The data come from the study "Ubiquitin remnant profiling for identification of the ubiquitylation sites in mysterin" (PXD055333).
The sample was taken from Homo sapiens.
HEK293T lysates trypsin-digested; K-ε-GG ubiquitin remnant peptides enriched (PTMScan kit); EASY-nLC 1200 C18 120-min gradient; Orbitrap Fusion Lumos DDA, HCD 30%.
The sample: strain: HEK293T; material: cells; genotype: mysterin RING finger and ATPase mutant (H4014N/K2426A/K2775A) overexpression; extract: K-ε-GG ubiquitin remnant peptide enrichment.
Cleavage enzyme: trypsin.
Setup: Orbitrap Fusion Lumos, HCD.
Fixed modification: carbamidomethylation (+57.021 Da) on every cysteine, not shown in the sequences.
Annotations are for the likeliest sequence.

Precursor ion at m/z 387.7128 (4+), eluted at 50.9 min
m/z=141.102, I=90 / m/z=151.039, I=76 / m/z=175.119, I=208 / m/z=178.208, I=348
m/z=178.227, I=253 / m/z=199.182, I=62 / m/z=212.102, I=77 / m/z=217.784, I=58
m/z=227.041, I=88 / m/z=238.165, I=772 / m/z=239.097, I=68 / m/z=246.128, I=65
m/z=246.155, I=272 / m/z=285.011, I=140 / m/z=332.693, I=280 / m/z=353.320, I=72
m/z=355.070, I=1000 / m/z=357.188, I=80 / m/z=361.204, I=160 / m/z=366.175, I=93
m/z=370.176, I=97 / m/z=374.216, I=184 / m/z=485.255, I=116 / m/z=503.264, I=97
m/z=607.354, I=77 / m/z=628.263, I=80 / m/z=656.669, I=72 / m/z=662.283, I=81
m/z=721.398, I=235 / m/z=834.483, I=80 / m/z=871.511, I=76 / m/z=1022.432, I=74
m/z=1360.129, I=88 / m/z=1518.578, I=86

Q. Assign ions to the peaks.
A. {"y(1) +R": 175.119, "y(2) +A": 246.155, "y(3) +Q": 374.216, "y(4) +E": 503.264, "b(5)": 721.398, "b(5)++": 361.204, "b(6) +L": 834.483, "y(3)-NH3": 357.188, "HID internal": 366.175}

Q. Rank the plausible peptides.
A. K[GG]IHIDLPNEQAR
ID confidence: 0.99

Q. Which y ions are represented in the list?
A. y1, y2, y3 and y4.

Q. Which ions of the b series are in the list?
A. b5 and b6.